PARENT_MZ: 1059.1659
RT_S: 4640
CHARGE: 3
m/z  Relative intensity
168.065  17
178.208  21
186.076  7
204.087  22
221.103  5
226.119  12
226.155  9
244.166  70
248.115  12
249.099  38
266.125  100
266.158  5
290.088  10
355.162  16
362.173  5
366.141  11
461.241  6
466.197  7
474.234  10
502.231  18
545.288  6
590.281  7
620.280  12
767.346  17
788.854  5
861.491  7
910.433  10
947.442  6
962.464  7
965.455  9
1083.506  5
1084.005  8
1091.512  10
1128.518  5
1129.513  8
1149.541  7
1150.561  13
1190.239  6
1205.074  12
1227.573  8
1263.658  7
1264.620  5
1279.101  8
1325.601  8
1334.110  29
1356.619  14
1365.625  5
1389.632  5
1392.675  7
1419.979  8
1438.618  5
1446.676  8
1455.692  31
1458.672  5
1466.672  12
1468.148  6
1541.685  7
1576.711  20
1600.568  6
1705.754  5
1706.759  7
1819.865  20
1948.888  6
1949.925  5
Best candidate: HQPQEFPTYVEPTNDEIC[Carbamidomethyl]EAFRKDPK (90%)
Mods: carbamidomethylation on C18
Calculated mass: 3174.4717 Da
Precursor error: +1.3 ppm
Explained intensity: 66%
Backbone bonds with an ion: 12 of 25
Observed mass: 3174.476 Da
Peak annotations:
int(QP) 226.119
y(2)-H2O 226.155
y(2) 244.166
b(2)-H2O 248.115
b(2)-NH3 249.099
b(2) 266.125
int(PQE) 355.162
int(PTY) 362.173
int(PTYV) 461.241
int(PQEF) 502.231
int(PTYVE) 590.281
b(5) 620.280
b(6) 767.346
y(7) 861.491
y(15)(2+) 910.433
b(8)-H2O 947.442
b(8) 965.455
b(9) 1128.518
y(9) 1150.561
y(20)(2+) 1205.074
b(10) 1227.573
y(10) 1263.658
y(22)-H2O(2+) 1334.110
b(11) 1356.619
y(11) 1392.675
y(24)-H2O(2+) 1446.676
y(24)(2+) 1455.692
b(24)(2+) 1466.672
y(14)-NH3 1705.754
y(14)-NH3 13C 1706.759
y(15) 1819.865
y(16) 1948.888

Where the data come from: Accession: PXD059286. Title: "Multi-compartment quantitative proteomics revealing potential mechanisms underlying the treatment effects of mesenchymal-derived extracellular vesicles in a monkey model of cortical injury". Organism of origin: Macaca mulatta. The sample: material: depleted plasma; health: cortical injury of primary motor cortex; time: 14 days after injury (before second infusion). Proteolytic enzyme: trypsin. Run on Orbitrap Fusion Lumos, fragmented with HCD.